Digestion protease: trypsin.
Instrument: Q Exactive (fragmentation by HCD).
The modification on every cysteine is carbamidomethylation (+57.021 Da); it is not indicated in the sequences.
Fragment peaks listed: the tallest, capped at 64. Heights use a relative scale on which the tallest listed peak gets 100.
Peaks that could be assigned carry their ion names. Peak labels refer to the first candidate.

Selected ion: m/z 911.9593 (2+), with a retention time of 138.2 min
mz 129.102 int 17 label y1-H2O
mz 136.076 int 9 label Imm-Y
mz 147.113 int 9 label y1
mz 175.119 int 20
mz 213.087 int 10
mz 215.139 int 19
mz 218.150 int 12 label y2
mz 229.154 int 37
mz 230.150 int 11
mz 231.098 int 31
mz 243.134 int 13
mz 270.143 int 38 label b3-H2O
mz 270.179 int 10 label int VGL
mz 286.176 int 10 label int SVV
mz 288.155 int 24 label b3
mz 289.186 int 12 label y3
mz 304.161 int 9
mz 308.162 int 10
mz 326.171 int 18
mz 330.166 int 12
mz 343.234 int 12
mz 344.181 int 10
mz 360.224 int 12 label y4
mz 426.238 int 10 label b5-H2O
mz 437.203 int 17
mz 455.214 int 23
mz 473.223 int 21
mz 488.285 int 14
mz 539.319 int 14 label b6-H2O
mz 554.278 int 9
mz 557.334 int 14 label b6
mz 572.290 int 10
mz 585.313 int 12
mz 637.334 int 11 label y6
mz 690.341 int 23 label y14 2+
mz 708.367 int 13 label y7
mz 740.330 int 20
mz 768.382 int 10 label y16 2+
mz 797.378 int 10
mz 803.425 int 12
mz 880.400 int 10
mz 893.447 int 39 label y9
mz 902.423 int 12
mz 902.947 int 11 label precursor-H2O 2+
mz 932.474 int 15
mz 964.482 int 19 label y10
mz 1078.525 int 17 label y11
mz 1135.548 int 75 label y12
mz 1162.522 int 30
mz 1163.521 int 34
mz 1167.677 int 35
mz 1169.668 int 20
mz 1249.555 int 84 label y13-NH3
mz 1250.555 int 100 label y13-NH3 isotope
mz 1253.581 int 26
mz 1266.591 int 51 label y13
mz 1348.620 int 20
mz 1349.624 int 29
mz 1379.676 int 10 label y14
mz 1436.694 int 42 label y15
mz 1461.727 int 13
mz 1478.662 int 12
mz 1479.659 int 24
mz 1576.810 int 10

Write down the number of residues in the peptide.
A total of 19 residues.

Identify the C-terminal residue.
Lysine, i.e. K.

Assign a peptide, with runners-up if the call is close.
#1 TSVVGLMGNAGQANYAAAK - 99%

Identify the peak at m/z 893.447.
m/z: 893.447 | Ion: y9 | Description: the last 9 residues (GQANYAAAK), charge 1+